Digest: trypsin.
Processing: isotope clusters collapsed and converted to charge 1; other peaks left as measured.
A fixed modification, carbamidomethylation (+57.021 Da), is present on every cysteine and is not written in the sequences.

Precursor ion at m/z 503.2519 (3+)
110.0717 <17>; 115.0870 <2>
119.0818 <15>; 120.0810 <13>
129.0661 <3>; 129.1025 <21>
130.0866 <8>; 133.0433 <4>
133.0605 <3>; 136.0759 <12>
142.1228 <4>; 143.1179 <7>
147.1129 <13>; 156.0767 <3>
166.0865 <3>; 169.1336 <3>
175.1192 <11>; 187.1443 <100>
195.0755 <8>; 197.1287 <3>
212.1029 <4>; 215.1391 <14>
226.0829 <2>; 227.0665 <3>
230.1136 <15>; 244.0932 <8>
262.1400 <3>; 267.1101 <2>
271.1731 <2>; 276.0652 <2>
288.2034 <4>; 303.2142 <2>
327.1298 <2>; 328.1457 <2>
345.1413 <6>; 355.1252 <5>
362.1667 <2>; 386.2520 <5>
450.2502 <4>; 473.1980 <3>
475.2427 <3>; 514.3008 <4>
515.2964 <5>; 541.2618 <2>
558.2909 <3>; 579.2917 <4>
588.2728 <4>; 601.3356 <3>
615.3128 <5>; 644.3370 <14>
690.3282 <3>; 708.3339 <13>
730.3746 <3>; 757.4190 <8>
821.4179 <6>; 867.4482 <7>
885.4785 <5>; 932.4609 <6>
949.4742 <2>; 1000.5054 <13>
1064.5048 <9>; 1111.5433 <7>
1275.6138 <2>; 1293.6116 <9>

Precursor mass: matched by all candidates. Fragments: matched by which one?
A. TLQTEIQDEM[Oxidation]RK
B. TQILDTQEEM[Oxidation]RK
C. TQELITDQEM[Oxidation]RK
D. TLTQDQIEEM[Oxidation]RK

Candidate D. Tally of matched b and y ions: 7 for A, 6 for B, 5 for C and 11 for D.

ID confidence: 99%
Identified fragments:
147.1129,y1
303.2142,y2
450.2502,y3
579.2917,y4
708.3339,y5
821.4179,y6
949.4742,y7
475.2427,y7++
1064.5048,y8
1293.6116,y10
215.1391,b2
129.1025,y1-H2O
130.0866,y1-NH3
386.2520,y3-CH4SO
515.2964,y4-CH4SO
644.3370,y5-CH4SO
690.3282,y5-H2O
757.4190,y6-CH4SO
885.4785,y7-CH4SO
1000.5054,y8-CH4SO
588.2728,y9-NH3++
197.1287,b2-H2O
541.2618,b5-H2O
187.1443,a2
212.1029,int TQ-H2O
230.1136,int TQ
244.0932,int QD
327.1298,int TQD-H2O
345.1413,int TQD
473.1980,int TQDQ